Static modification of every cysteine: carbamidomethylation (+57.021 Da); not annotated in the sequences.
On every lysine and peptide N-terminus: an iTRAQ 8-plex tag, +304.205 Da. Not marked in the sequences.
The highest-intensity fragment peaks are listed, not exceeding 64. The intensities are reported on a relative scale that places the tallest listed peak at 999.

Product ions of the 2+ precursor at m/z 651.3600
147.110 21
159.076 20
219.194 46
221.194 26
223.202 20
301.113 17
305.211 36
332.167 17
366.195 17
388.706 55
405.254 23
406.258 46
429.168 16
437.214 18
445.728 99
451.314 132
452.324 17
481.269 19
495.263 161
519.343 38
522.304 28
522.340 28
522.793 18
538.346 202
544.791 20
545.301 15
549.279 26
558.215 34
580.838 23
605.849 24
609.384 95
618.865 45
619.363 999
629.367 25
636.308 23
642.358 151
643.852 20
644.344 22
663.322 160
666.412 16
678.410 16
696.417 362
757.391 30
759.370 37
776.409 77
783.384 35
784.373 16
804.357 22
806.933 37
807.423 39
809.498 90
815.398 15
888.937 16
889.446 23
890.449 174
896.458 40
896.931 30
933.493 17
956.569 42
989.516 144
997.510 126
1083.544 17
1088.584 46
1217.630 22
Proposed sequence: TLFASVM[Oxidation]GR
Assignment confidence: 0.65
Alternatives: TIFFAGDAR (0.20)
The fragments do not clearly separate these candidates.
Ion assignments (best match): intact tag (305.211) | b1 (406.258) | b2 (519.343) | prec-CH4SO++ (619.363) | y6 (636.308) | prec-H2O++ (642.358) | b3 (666.412) | y7 (783.384) | y8 (896.458)

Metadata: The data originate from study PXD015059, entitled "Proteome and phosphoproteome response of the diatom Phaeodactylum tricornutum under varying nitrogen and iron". The sample was taken from Phaeodactylum tricornutum. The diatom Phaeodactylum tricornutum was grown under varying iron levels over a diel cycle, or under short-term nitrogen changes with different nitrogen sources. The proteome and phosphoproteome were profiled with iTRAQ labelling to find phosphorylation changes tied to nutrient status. The sample: material: cells. The protease here was trypsin. Acquired on LTQ Orbitrap Velos.